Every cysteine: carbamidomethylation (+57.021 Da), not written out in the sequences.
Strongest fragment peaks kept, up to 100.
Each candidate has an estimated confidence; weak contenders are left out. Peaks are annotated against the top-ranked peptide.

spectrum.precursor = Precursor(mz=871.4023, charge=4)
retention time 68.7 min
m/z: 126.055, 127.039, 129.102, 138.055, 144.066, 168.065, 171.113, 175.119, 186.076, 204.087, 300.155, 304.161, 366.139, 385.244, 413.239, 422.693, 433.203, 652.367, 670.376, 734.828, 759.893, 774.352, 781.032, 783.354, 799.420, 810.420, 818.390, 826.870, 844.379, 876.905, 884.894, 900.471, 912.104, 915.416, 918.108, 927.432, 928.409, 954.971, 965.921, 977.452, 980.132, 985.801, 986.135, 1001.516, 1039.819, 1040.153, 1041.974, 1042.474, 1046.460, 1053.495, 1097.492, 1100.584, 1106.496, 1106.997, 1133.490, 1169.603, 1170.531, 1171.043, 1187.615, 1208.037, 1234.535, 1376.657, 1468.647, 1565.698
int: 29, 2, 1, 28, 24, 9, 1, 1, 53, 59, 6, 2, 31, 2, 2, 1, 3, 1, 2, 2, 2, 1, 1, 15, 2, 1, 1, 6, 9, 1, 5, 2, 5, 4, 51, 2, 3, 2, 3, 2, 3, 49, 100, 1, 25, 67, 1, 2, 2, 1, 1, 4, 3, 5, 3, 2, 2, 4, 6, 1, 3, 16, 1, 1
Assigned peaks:
  986.135 Y1 3+ 13C
  204.087 oxonium HexNAc
  186.076 oxonium HexNAc-H2O
  918.108 Y0 3+
  985.801 Y1 3+
  366.139 oxonium HexHexNAc
  138.055 oxonium HexNAc fragment
  144.066 oxonium HexNAc fragment
  1376.657 Y0 2+
  783.354 y14 2+
  844.379 y7
  168.065 oxonium HexNAc-2H2O
  826.870 y15 2+
  300.155 b3
  1187.615 b11
  1106.997 y20 2+ 13C
  1100.584 b10
  915.416 y8
  1133.490 y10
  1106.496 y20 2+
  1234.535 y11
  433.203 y3
  413.239 b4
  954.971 b18 2+
  385.244 a4
  1042.474 y19 2+ 13C
  304.161 y2
  734.828 y13 2+
  977.452 y18 2+
  759.893 b14 2+
  1046.460 y9
  670.376 b6
  1169.603 b11-H2O
  799.420 b7
  900.471 b8
  652.367 b6-H2O
  422.693 y7 2+
  175.119 y1
  774.352 y14-H2O 2+
  810.420 b15 2+
  1097.492 y20-H2O 2+
  1041.974 y19 2+
  171.113 b2
  818.390 y22 3+
  1565.698 y14
  1468.647 y13
  1001.516 b9
Proposed sequence: IGEIKEETTVSPPHTSMAPAQDEER with O-linked sugar of composition HexNAc2Hex2 (+730.264 Da); the site is not settled [highly likely, 90%]
Precursor neutral mass: 3481.580 Da

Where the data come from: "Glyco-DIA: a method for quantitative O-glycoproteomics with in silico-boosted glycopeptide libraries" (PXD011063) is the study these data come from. Organism: Homo sapiens. Sample conditions: material: serum; depletion: top 12 abundant proteins depleted; extract: Jacalin lectin enrichment (T/Tn glycopeptides), high-pH fractionated. The digest was prepared with trypsin. Fragmentation by HCD; spectra measured on Orbitrap Fusion.